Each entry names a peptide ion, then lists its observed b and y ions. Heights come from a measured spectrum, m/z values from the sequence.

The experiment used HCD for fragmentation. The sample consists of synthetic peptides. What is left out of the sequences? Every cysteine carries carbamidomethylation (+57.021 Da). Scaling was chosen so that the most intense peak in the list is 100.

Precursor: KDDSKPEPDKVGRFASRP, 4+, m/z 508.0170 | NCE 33
116.071 4 y(1)+
244.129 4 b(2)+
359.156 6 b(3)+
395.720 3 y(7)++
400.693 5 b(7)++
410.563 26 y(11)+++
445.254 5 y(8)++
446.188 5 b(4)+
485.928 12 y(13)+++
509.301 35 y(9)++
528.627 4 y(14)+++
557.637 9 y(15)+++
566.815 18 y(10)++
574.283 9 b(5)+
577.309 4 y(5)+
595.980 9 y(16)+++
615.341 100 y(11)++
634.322 47 y(17)+++
671.336 5 b(6)+
679.862 13 y(12)++
728.389 84 y(13)++
800.378 3 b(7)+

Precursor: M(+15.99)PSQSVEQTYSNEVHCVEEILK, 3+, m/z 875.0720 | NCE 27
147.113 20 y(1)+
245.095 55 b(2)+
260.197 25 y(2)+
332.127 15 b(3)+
373.281 10 y(3)+
460.186 20 b(4)+
502.324 10 y(4)+
514.266 20 y(8)++
547.218 5 b(5)+
563.800 10 y(9)++
631.366 10 y(5)+
646.286 5 b(6)+
685.343 5 y(11)++
728.859 20 y(12)++
730.435 5 y(6)+
810.390 30 y(13)++
860.914 35 y(14)++
867.375 10 b(15)++
890.465 25 y(7)+
924.943 30 y(15)++
989.465 100 y(16)++
1004.435 10 b(9)+
1027.524 40 y(8)+
1038.999 40 y(17)++
1082.515 90 y(18)++
1125.968 25 b(19)++
1146.544 30 y(19)++
1182.510 10 b(20)++
1190.060 50 y(20)++
1238.587 20 y(21)++
1239.052 25 b(21)++
1369.678 10 y(11)+
1456.710 10 y(12)+
1619.773 5 y(13)+

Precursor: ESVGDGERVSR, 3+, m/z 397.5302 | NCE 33
175.119 9 y(1)+
217.082 2 b(2)+
259.164 5 y(4)++
262.151 3 y(2)+
352.196 62 y(6)++
361.219 5 y(3)+
409.709 9 y(7)++
438.220 100 y(8)++
487.754 23 y(9)++
531.270 10 y(10)++

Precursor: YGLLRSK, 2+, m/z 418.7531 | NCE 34
147.113 3 y(1)+
221.092 15 b(2)+
234.145 3 y(2)+
308.711 6 y(5)++
334.176 2 b(3)+
337.221 8 y(6)++
390.246 11 y(3)+
503.330 35 y(4)+
616.414 26 y(5)+
673.436 100 y(6)+

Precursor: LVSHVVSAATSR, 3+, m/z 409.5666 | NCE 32
175.119 25 y(1)+
182.103 2 y(3)++
213.160 12 b(2)+
217.622 2 y(4)++
219.129 2 b(4)++
262.151 18 y(2)+
268.663 4 b(5)++
318.197 4 b(6)++
363.199 54 y(3)+
434.236 70 y(4)+
437.251 37 b(4)+
464.254 21 y(9)++
505.273 37 y(5)+
507.770 14 y(10)++
536.319 29 b(5)+
557.304 6 y(11)++
592.305 100 y(6)+
635.388 6 b(6)+
691.373 90 y(7)+
722.420 5 b(7)+
790.442 57 y(8)+
793.457 2 b(8)+
927.501 2 y(9)+

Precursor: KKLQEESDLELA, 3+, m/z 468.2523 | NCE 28
129.102 17 b(2)++
203.139 38 y(2)+
370.281 2 b(3)+
479.746 29 b(8)++
498.340 3 b(4)+
536.288 38 b(9)++
600.809 100 b(10)++
627.382 4 b(5)+
657.351 13 b(11)++
756.425 6 b(6)+
843.457 4 b(7)+
958.484 10 b(8)+
1071.568 9 b(9)+
1200.611 7 b(10)+

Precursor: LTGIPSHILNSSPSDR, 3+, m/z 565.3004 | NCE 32
175.119 10 y(1)+
215.139 23 b(2)+
237.619 3 y(4)++
272.160 11 b(3)+
377.178 1 y(3)+
385.245 2 b(4)+
474.231 18 y(4)+
561.263 8 y(5)+
563.286 24 y(10)++
606.802 8 y(11)++
648.295 12 y(6)+
655.328 100 y(12)++
706.388 3 b(7)+
711.870 5 y(13)++
740.381 18 y(14)++
762.338 24 y(7)+
790.905 16 y(15)++
819.472 1 b(8)+
875.422 39 y(8)+
988.506 16 y(9)+
1125.565 3 y(10)+
1212.597 3 y(11)+
1309.650 5 y(12)+

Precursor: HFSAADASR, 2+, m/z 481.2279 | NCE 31
175.119 7 y(1)+
285.135 54 b(2)+
333.188 28 y(3)+
372.167 3 b(3)+
443.204 1 b(4)+
448.215 2 y(4)+
519.252 5 y(5)+
590.289 13 y(6)+
629.268 5 b(6)+
677.321 100 y(7)+
824.390 65 y(8)+

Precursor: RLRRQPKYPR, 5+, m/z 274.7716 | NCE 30
136.589 7 y(2)++
175.119 87 y(1)+
194.803 4 b(4)+++
213.650 5 b(3)++
237.489 11 b(5)+++
269.840 8 b(6)+++
270.192 3 b(2)+
272.172 100 y(2)+
291.701 17 b(4)++
312.539 28 b(7)+++
355.730 2 b(5)++
404.257 17 b(6)++
426.294 4 b(3)+
435.235 6 y(3)+

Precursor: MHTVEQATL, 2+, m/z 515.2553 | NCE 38
132.102 42 y(1)+
233.150 50 y(2)+
269.107 100 b(2)+
299.636 6 b(5)++
363.666 3 b(6)++
370.154 52 b(3)+
469.223 19 b(4)+
598.265 44 b(5)+
726.324 33 b(6)+
797.361 12 b(7)+

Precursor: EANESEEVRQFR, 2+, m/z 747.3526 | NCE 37
175.119 100 y(1)+
201.087 40 b(2)+
315.130 41 b(3)+
322.187 33 y(2)+
417.733 40 y(6)++
444.173 9 b(4)+
450.246 59 y(3)+
482.254 12 y(7)++
525.770 93 y(8)++
531.205 6 b(5)+
586.763 2 b(10)++
606.347 8 y(4)+
647.313 29 y(10)++
660.247 3 b(6)+
682.831 74 y(11)++
705.415 19 y(5)+
789.290 3 b(7)+
834.458 8 y(6)+
963.501 8 y(7)+
1044.459 17 b(9)+
1050.533 14 y(8)+
1172.518 19 b(10)+
1179.575 5 y(9)+
1293.618 3 y(10)+
1319.586 15 b(11)+

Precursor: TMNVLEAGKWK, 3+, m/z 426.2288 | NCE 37
147.113 26 y(1)+
233.095 52 b(2)+
259.658 5 y(4)++
295.176 9 y(5)++
333.192 100 y(2)+
347.138 60 b(3)+
359.698 2 y(6)++
416.240 10 y(7)++
446.207 16 b(4)+
461.287 18 y(3)+
465.774 2 y(8)++
518.309 56 y(4)+
559.291 1 b(5)+
589.346 90 y(5)+
718.388 71 y(6)+
831.472 67 y(7)+
930.541 6 y(8)+
1044.584 3 y(9)+

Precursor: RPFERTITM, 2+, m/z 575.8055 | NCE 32
150.058 28 y(1)+
251.106 48 y(2)+
254.161 6 b(2)+
311.173 5 y(5)++
343.690 15 b(5)++
364.190 4 y(3)+
394.214 16 b(6)++
450.756 9 b(7)++
497.755 23 y(8)++
501.280 32 b(8)++
530.272 19 b(4)+
621.339 15 y(5)+
750.381 8 y(6)+
897.450 16 y(7)+
994.503 100 y(8)+

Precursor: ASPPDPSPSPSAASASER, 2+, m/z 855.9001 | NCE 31
175.119 2 y(1)+
438.215 2 y(9)++
530.257 3 y(11)++
622.299 5 y(13)++
728.339 3 y(15)++
776.866 100 y(16)++
875.422 4 y(9)+
1059.506 8 y(11)+
1146.539 2 y(12)+
1243.591 19 y(13)+
1358.618 2 y(14)+
1455.671 3 y(15)+